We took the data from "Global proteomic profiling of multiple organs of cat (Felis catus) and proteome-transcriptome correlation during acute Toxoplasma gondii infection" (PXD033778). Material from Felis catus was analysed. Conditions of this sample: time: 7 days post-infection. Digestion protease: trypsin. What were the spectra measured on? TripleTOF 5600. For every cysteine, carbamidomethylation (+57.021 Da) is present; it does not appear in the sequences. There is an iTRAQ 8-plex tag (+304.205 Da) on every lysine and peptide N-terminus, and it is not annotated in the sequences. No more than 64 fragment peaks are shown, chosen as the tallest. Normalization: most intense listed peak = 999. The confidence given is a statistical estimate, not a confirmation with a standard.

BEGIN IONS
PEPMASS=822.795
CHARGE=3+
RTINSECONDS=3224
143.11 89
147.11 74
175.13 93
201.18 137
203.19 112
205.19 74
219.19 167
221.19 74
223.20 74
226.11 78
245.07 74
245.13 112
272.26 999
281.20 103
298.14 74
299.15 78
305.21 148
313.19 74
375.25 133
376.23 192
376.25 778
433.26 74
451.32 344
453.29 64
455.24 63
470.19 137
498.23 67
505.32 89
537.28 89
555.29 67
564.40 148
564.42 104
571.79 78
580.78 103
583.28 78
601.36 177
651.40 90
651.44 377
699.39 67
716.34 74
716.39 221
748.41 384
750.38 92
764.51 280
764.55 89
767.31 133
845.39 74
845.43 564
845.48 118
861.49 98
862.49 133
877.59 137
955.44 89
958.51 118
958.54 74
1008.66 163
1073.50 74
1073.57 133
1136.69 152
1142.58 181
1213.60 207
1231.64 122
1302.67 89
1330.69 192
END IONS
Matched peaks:
* 451.32 = y1
* 564.40 = y2
* 651.44 = y3
* 764.51 = y4
* 877.59 = y5
* 1008.66 = y6
* 1136.69 = y7
* 376.25 = b1
* 601.36 = b3
* 716.39 = b4
* 845.43 = b5
* 958.51 = b6
* 1330.69 = b10
* 1142.58 = b8-H2O
* 1213.60 = b9-H2O
* 470.19 = internal PQDE
What it could be: {"APQDEIDSAVQMLLSLK": 0.99}
Chemical formula: C94[13C]14H184N26[15N]2O34S
Intensity explained: 42%
Species: Felis catus
Observed mass: 2465.363 Da